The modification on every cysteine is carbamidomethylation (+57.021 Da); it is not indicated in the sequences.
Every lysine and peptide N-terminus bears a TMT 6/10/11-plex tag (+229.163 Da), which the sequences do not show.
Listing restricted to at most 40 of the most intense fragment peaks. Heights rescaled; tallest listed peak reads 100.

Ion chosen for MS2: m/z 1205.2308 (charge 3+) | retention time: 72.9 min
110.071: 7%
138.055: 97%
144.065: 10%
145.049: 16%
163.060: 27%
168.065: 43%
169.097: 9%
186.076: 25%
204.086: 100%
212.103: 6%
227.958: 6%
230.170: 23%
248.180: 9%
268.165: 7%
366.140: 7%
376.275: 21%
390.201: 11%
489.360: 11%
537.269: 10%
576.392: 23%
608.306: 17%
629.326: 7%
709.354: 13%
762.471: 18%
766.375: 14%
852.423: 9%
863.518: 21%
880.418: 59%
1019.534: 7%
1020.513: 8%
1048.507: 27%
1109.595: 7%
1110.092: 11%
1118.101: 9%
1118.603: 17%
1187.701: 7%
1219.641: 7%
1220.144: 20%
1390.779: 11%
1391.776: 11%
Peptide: CFATGNPAPN[+1378.4757]ITWSLK
Match confidence: strong
PTMs: an N-glycan of composition HexNAc2Hex6 on N10
Precursor mass error: +0.7 ppm
Explained intensity: 81%
Cleavages seen: 12 of 15
Precursor neutral mass: 3612.671 Da
Peak assignments:
  376.275 y1 +K
  489.360 y2 +L
  576.392 y3 +S
  762.471 y4 +W
  863.518 y5 +T
  1187.701 y8 +PNI
  390.201 b1 +C
  537.269 b2 +F
  608.306 b3 +A
  709.354 b4 +T
  766.375 b5 +G
  880.418 b6 +N
  1048.507 b8 +PA
  852.423 a6
  1020.513 a8
  138.055 oxonium HexNAc fragment
  144.065 oxonium HexNAc fragment
  168.065 oxonium HexNAc-2H2O
  186.076 oxonium HexNAc-H2O
  204.086 oxonium HexNAc
  366.140 oxonium HexHexNAc
  1118.101 Y0^2+
  1219.641 Y1^2+
  169.097 internal PA
  212.103 internal NP
  230.170 intact tag
  1118.603 Y0^2+ 13C

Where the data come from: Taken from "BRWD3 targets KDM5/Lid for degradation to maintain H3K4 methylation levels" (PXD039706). Organism(s): Drosophila melanogaster. 18-24 h embryos lysed in NP40 buffer; anti-HA magnetic bead IP; methanol/chloroform precipitation, trypsin digestion, TMT10plex labelling, pooled; MudPIT (C18/SCX) nanoLC-MS/MS with data-dependent HCD on Orbitrap. Conditions of this sample: material: embryos; time: 18-24 h after egg laying; extract: anti-HA immunoprecipitation; mixed conditions: BRWD3-HA IP and Oregon-R control IP, 3 replicates each. Proteolysis was carried out with trypsin. Instrument = Orbitrap Fusion; fragmentation = HCD.